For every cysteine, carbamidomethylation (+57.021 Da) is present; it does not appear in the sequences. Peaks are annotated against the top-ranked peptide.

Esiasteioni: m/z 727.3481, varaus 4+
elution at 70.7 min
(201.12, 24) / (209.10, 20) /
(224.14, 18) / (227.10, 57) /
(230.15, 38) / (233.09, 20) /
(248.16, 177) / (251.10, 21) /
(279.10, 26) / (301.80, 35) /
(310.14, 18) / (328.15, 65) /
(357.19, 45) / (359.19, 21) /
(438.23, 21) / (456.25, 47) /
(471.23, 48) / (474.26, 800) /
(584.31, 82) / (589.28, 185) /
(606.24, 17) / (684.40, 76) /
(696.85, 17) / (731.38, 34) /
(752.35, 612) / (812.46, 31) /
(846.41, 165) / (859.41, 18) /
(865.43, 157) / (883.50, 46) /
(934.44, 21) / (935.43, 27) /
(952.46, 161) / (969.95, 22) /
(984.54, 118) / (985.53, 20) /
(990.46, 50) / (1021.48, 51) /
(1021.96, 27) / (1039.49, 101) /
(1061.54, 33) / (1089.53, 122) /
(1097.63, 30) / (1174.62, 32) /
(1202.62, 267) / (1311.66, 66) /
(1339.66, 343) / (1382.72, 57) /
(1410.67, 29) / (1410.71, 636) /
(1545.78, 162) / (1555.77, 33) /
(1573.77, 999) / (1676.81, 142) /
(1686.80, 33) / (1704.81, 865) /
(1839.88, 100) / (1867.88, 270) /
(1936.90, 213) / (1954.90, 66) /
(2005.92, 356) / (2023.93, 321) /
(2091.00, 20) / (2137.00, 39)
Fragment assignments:
y2+ 248.16
y4+ 474.26
y5+ 589.28
y6+ 752.35
y7+ 865.43
y8+ 952.46
y9+ 1039.49
b4+ 471.23
b5+ 584.31
b6+ 731.38
b7+ 846.41
b9+ 990.46
b10+ 1089.53
b11+ 1202.62
b13+ 1410.71
b14+ 1573.77
b15+ 1704.81
b16+ 1867.88
b16++ 934.44
b17+ 1954.90
b18++ 1021.48
y2-H2O+ 230.15
y3-H2O+ 359.19
y4-H2O+ 456.25
y8-NH3+ 935.43
b6-H2O++ 357.19
b13-H2O++ 696.85
b14-H2O+ 1555.77
b15-H2O+ 1686.80
b17-H2O+ 1936.90
b18-H2O+ 2023.93
b19-H2O+ 2137.00
a10+ 1061.54
a11+ 1174.62
a13+ 1382.72
a14+ 1545.78
a15+ 1676.81
a16+ 1839.88
SL internal 201.12
HA internal 209.10
PE internal 227.10
YS-H2O internal 233.09
YS internal 251.10
YD internal 279.10
PET-H2O internal 310.14
PET internal 328.15
Best hit: GRQELFDSGVLHAYMYSSLYDPETK [99%]
Formula: C130H192N32O42S
Calculated monoisotopic mass: 2905.3593 Da
Stretches of unproven order: G1-E4, S8-G9, H12-A13, P22-E23, T24-K25

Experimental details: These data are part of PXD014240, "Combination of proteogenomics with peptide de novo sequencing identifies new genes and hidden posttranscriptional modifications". Sample source (organism): Sordaria macrospora. Digestion was done with trypsin.